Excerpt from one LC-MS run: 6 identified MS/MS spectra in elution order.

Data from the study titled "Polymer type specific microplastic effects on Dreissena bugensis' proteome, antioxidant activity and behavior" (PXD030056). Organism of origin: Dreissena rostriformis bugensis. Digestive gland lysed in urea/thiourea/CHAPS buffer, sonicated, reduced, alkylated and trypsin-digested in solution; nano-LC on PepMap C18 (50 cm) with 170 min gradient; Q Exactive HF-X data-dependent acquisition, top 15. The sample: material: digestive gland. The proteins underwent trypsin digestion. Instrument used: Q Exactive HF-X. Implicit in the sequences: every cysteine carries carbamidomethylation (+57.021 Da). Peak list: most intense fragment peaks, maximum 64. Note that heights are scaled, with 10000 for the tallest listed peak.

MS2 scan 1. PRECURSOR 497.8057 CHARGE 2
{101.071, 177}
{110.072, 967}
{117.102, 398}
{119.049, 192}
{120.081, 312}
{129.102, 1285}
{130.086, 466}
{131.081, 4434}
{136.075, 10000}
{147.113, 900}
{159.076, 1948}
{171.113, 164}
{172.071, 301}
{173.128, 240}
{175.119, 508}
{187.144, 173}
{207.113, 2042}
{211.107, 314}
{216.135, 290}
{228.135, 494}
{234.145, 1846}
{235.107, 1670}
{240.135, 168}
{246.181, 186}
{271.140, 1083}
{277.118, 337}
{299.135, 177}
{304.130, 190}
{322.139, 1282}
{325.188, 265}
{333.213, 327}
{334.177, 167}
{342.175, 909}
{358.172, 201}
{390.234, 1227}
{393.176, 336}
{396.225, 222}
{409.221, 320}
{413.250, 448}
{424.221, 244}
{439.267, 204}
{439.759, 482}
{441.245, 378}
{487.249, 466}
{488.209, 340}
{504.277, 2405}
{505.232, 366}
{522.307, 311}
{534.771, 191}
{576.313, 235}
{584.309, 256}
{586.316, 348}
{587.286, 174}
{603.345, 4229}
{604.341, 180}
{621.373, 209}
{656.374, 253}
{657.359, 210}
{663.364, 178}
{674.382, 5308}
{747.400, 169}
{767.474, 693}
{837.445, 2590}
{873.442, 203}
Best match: VQASHLLVK
Assignment confidence: 90%
Also possible: none close
Mods: none | Theoretical neutral mass: 993.5971 Da | Mass error: -0.3 ppm | Explained intensity: 11% | Protein match: peptidylprolyl isomerase (DPMN_157167, A0A9D4EGV2) | Neutral mass: 993.597 Da
Peak identities: 147.113 [y1], 246.181 [y2], 767.474 [y7], 228.135 [b2], 129.102 [y1-H2O], 130.086 [y1-NH3], 439.267 [y8-H2O 2+], 439.759 [y8-NH3 2+], 211.107 [b2-NH3], 101.071 [immonium Q], 110.072 [immonium H]

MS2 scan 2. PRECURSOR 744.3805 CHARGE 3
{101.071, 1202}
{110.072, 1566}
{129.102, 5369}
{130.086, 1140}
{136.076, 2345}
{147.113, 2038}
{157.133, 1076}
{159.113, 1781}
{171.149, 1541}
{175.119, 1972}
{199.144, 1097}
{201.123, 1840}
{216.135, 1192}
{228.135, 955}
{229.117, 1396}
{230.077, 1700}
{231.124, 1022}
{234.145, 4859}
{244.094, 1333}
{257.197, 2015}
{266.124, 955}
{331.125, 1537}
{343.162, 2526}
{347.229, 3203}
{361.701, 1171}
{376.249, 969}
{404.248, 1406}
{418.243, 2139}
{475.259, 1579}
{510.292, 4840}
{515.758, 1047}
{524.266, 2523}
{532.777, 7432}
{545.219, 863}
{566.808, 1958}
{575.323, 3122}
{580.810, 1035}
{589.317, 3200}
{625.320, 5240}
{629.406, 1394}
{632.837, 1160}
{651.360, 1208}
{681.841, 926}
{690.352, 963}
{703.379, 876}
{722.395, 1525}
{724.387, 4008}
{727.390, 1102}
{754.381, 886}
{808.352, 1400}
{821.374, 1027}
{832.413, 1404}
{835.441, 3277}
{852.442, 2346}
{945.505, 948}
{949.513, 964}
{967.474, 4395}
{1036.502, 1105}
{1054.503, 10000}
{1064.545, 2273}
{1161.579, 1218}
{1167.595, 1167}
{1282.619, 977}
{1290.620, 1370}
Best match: KKHQEALNDLSDQVDYLSK
Assignment confidence: 99%
Also possible: none close
Mods: none | Theoretical neutral mass: 2230.1230 Da | Mass error: -1.5 ppm | Explained intensity: 77% | Protein match: Paramyosin (DPMN_112278, A0A9D4QQI0) | Neutral mass: 2230.120 Da
Peak identities: 147.113 [y1], 234.145 [y2], 347.229 [y3], 510.292 [y4], 625.320 [y5], 724.387 [y6], 852.442 [y7], 967.474 [y8], 1054.503 [y9], 1167.595 [y10], 1282.619 [y11], 257.197 [b2], 129.102 [b2 2+], 651.360 [b5], 722.395 [b6], 361.701 [b6 2+], 418.243 [b7 2+], 949.513 [b8], 475.259 [b8 2+], 1064.545 [b9], 532.777 [b9 2+], 589.317 [b10 2+], 632.837 [b11 2+], 690.352 [b12 2+], 754.381 [b13 2+], 130.086 [y1-NH3], 216.135 [y2-H2O], 1036.502 [y9-H2O], 376.249 [b3-H2O], 524.266 [b9-NH3 2+], 580.810 [b10-NH3 2+], 681.841 [b12-NH3 2+], 201.123 [internal-LS], 228.135 [internal-LN], 229.117 [internal-DL], 230.077 [internal-ND], 244.094 [internal-DQ], 266.124 [internal-HQ], 331.125 [internal-SDQ], 343.162 [internal-LND], 101.071 [immonium Q], 110.072 [immonium H], 136.076 [immonium Y]

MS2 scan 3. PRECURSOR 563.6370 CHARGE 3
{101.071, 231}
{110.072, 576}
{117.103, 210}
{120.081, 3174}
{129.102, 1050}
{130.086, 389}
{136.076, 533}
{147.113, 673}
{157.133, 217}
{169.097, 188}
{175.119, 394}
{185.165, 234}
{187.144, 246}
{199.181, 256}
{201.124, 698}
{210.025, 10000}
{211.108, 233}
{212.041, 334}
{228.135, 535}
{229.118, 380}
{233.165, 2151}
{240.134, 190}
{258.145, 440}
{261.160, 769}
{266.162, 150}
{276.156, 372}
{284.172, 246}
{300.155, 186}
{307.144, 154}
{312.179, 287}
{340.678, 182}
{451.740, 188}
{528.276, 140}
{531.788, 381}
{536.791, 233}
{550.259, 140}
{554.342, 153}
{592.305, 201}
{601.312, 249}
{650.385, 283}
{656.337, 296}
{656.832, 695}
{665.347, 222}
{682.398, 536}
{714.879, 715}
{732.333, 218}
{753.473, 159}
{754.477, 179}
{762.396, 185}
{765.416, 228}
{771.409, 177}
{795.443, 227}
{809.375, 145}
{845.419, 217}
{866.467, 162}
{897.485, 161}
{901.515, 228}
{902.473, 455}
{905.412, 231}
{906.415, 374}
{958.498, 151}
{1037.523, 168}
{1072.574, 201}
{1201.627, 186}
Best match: FLVQEGIHDKFVEK
Assignment confidence: 99%
Also possible: none close
Mods: none | Theoretical neutral mass: 1687.8934 Da | Mass error: -2.5 ppm | Explained intensity: 42% | Protein match: Succinate-semialdehyde dehydrogenase, mitochondrial (DPMN_108850, A0A9D4QLL3) | Neutral mass: 1687.889 Da
Peak identities: 147.113 [y1], 276.156 [y2], 650.385 [y5], 765.416 [y6], 902.473 [y7], 451.740 [y7 2+], 1072.574 [y9], 536.791 [y9 2+], 1201.627 [y10], 601.312 [y10 2+], 665.347 [y11 2+], 714.879 [y12 2+], 771.409 [y13 2+], 261.160 [b2], 129.102 [y1-H2O], 130.086 [y1-NH3], 258.145 [y2-H2O], 528.276 [y9-NH3 2+], 592.305 [y10-H2O 2+], 656.832 [y11-NH3 2+], 656.337 [b6-H2O], 233.165 [a2], 300.155 [internal-EGI], 101.071 [immonium Q], 110.072 [immonium H], 120.081 [immonium F]

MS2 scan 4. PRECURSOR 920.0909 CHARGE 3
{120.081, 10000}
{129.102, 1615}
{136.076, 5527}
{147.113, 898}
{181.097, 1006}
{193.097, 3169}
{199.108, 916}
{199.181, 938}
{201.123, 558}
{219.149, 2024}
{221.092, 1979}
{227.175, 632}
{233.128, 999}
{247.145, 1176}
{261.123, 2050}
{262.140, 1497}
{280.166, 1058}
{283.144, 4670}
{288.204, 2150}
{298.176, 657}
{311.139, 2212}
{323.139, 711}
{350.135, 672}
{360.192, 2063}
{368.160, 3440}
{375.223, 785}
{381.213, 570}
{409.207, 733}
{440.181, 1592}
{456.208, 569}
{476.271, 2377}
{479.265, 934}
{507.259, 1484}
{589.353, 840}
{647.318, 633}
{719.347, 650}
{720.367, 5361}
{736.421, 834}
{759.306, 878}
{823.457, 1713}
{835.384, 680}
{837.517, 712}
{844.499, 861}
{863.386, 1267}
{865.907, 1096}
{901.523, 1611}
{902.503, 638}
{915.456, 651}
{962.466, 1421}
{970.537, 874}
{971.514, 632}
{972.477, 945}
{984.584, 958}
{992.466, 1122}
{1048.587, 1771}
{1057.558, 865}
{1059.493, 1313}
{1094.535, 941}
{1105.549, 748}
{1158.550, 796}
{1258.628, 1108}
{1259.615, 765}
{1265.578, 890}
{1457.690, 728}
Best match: FFEM[Oxidation]GSTLVCLGELVSHDPGYDLR
Assignment confidence: 90%
Also possible: none close
Mods: oxidation on M4 | Theoretical neutral mass: 2757.2778 Da | Mass error: -9.8 ppm | Explained intensity: 32% | Protein match: DUF1907 domain-containing protein (DPMN_014888, A0A9D4NAI6) | Neutral mass: 2757.251 Da
Peak identities: 288.204 [y2], 720.367 [y6], 835.384 [y7], 1059.493 [y9], 1158.550 [y10], 1457.690 [y13], 865.907 [y15 2+], 915.456 [y16 2+], 1094.535 [y20 2+], 962.466 [b17 2+], 120.081 [immonium F], 136.076 [immonium Y]

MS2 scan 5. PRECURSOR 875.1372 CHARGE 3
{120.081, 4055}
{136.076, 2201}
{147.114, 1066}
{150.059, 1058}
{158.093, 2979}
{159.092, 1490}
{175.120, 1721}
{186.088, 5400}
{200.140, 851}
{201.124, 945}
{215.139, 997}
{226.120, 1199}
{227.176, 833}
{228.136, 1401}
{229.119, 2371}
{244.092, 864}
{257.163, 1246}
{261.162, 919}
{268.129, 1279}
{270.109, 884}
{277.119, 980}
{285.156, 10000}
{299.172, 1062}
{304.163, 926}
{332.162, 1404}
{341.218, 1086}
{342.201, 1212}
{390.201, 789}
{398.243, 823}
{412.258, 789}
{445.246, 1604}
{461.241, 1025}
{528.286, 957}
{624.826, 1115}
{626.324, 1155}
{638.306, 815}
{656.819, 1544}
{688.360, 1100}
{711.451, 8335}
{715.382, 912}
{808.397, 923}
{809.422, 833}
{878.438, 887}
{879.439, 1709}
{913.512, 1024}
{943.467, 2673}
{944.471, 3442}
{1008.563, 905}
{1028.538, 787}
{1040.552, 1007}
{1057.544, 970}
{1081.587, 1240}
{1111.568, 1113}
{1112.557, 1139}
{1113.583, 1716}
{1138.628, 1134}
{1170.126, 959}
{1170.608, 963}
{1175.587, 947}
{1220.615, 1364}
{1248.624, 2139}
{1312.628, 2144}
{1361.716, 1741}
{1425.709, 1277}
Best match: NAVLFEAINLIIHM[Oxidation]DSDPNLLVR
Assignment confidence: 90%
Also possible: none close
Mods: oxidation on M14 | Theoretical neutral mass: 2622.3840 Da | Mass error: +2.2 ppm | Explained intensity: 58% | Protein match: AP-2 complex subunit alpha (DPMN_008037, A0A9D4MXL7) | Neutral mass: 2622.390 Da
Peak identities: 175.120 [y1], 711.451 [y6], 913.512 [y8], 1028.538 [y9], 1312.628 [y11], 656.819 [y11 2+], 1425.709 [y12], 1113.583 [y19 2+], 1170.126 [y20 2+], 186.088 [b2], 285.156 [b3], 398.243 [b4], 1111.568 [y10-CH4SO], 1361.716 [y12-CH4SO], 1081.587 [y19-CH4SO 2+], 268.129 [b3-NH3], 528.286 [b5-NH3], 158.093 [a2], 257.163 [a3], 200.140 [internal-IN-CO], 227.176 [internal-LI], 228.136 [internal-IN], 261.162 [internal-LF], 277.119 [internal-FE], 299.172 [internal-AIN], 341.218 [internal-INL], 390.201 [internal-LFE], 412.258 [internal-AINL], 461.241 [internal-LFEA], 120.081 [immonium F]

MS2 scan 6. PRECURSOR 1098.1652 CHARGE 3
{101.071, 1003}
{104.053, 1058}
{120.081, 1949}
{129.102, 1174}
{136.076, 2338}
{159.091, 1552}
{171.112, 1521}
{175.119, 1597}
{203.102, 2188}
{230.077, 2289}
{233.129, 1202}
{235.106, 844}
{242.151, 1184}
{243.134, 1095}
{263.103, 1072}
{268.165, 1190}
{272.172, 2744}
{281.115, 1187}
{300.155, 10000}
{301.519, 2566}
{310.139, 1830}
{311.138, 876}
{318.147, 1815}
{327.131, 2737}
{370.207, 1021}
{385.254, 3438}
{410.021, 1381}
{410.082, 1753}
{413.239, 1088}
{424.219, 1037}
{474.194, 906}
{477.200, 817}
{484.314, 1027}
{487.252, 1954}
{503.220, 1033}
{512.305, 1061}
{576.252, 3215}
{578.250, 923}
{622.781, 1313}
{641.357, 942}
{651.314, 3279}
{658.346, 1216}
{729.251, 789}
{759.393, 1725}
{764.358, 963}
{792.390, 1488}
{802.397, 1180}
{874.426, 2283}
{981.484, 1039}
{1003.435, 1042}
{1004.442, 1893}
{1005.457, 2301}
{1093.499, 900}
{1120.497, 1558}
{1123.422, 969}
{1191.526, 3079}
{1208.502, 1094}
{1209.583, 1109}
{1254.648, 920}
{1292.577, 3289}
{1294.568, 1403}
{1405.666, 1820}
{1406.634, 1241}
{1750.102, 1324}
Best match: [Acetyl]-MNDPNDFSDLQQQALQLTADMDTGTDLPR
Assignment confidence: 90%
Also possible: none close
Mods: acetylation on the N-terminus | Theoretical neutral mass: 3291.4660 Da | Mass error: +2.4 ppm | Explained intensity: 32% | Protein match: Uncharacterized protein (DPMN_170076, A0A9D4ICK6) | Neutral mass: 3291.474 Da
Peak identities: 175.119 [y1], 272.172 [y2], 385.254 [y3], 658.346 [y6], 759.393 [y7], 874.426 [y8], 1005.457 [y9], 1120.497 [y10], 1191.526 [y11], 1292.577 [y12], 1405.666 [y13], 729.251 [b6], 327.131 [internal-NDP], 370.207 [internal-LQQ], 474.194 [internal-PNDF], 101.071 [immonium Q], 104.053 [immonium M], 120.081 [immonium F]